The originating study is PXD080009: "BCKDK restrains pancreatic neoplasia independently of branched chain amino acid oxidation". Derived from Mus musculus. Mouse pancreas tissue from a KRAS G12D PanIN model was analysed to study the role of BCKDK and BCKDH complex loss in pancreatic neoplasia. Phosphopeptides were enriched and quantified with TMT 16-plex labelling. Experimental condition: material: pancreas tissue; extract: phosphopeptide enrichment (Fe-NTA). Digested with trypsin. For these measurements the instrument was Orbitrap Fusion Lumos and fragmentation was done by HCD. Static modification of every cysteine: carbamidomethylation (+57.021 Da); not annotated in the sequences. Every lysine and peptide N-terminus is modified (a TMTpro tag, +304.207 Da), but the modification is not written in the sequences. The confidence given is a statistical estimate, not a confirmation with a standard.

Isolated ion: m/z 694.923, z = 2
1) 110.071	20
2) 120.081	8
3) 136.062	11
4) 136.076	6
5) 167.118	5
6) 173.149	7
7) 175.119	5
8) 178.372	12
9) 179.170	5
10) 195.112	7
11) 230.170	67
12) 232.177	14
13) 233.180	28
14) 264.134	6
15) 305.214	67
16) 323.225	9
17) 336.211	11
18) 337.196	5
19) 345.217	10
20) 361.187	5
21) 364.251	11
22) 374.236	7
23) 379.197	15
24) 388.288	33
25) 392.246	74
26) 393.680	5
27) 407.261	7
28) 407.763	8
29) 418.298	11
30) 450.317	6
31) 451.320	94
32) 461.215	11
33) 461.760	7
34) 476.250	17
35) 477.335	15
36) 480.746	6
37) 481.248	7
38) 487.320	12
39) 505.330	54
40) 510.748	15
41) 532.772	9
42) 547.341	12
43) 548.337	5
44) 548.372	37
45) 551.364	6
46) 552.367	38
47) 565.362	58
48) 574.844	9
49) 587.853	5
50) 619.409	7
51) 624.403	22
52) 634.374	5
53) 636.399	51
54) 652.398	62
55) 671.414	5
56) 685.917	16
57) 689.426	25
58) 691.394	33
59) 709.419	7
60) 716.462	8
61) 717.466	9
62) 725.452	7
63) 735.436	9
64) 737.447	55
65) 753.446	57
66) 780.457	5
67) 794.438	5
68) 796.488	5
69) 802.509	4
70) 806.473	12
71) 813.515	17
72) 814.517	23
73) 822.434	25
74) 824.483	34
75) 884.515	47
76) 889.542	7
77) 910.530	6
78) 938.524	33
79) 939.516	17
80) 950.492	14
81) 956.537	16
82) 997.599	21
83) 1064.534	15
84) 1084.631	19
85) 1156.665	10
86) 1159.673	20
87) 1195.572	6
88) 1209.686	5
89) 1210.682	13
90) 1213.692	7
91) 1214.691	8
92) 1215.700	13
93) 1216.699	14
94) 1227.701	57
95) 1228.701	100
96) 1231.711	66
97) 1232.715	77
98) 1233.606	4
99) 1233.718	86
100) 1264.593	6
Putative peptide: SLFTANK
Confidence in the match: very high, 99%
Elemental formula: C51[13C]14H107N11[15N]4O17 | Intensity explained: 40% | Cleavages seen: 6 of 6 | Observed mass: 1387.831 Da | Residues whose order the peaks leave open: none
Fragment annotation: 451.320 y1 | 565.362 y2 | 636.399 y3 | 737.447 y4 | 884.515 y5 | 997.599 y6 | 392.246 b1 | 505.330 b2 | 652.398 b3 | 753.446 b4 | 824.483 b5 | 938.524 b6 | 548.337 y2-NH3 | 487.320 b2-H2O | 735.436 b4-H2O | 806.473 b5-H2O | 364.251 a1 | 477.335 a2 | 624.403 a3 | 725.452 a4 | 796.488 a5 | 910.530 a6 | 685.917 prec-H2O²⁺ | 120.081 imm. F | 305.214 whole tag